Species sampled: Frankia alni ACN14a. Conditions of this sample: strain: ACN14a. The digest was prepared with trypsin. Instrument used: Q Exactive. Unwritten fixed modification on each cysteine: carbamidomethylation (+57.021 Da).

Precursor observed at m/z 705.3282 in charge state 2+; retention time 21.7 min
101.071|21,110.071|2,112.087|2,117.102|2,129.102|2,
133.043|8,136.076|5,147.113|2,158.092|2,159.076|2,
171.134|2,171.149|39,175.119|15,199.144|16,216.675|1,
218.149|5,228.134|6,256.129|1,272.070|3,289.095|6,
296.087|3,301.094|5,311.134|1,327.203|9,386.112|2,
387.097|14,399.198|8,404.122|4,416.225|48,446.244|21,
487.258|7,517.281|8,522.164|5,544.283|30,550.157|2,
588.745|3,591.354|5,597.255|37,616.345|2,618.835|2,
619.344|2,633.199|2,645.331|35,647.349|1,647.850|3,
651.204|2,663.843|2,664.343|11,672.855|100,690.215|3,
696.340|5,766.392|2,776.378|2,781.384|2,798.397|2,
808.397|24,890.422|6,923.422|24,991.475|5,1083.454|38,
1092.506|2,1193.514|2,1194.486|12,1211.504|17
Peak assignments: y1 (175.12); y4 (416.23); y5 (487.26); y6 (544.28); y7 (645.33); y8 (808.40); y9 (923.42); y10 (1083.45); y11 (1211.50); b2 (199.14); b3 (327.20); y1-NH3 (158.09); y4-NH3 (399.20); y11-NH3 (1194.49); y11-H2O(2+) (597.26); a2 (171.15); internal TG (159.08); internal VQ (228.13); internal QC (289.10); internal QCD (404.12); immonium Q (101.07); immonium R-NH3 (112.09); immonium C(cam) (133.04); immonium Y (136.08)
Likeliest peptide: VVQCDYTGAPGSR
P(correct): 0.99
Matched intensity: 63%
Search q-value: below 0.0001
Protein match: Amidohydrolase-related domain-containing protein (FRAAL3070, Q0RL91)
Residues: 111-123
Neutral mass: 1408.642 Da
Order not fixed by the main ion series: P10-S12